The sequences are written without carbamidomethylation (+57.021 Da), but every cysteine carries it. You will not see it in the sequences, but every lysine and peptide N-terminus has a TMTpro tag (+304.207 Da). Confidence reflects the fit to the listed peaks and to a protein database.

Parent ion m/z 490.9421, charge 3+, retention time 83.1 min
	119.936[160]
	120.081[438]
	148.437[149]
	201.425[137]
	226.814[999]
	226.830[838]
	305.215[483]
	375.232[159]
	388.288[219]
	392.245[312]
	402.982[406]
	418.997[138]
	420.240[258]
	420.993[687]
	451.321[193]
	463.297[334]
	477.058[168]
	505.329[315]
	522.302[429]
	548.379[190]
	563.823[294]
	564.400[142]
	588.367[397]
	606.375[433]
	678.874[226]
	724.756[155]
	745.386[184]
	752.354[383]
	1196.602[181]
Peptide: SLTLDDFLSR (0.99)
Modifications: only the fixed ones | Monoisotopic mass: 1469.8050 Da | Share of listed intensity explained: 36% | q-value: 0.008
Assignments:
375.23,y3
522.30,y4
752.35,y6
392.25,b1
505.33,b2
606.38,b3
588.37,b3-H2O
120.08,F immonium
305.22,whole tag

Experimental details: Protease for the digest: trypsin. The instrument in this experiment was Orbitrap Fusion Lumos.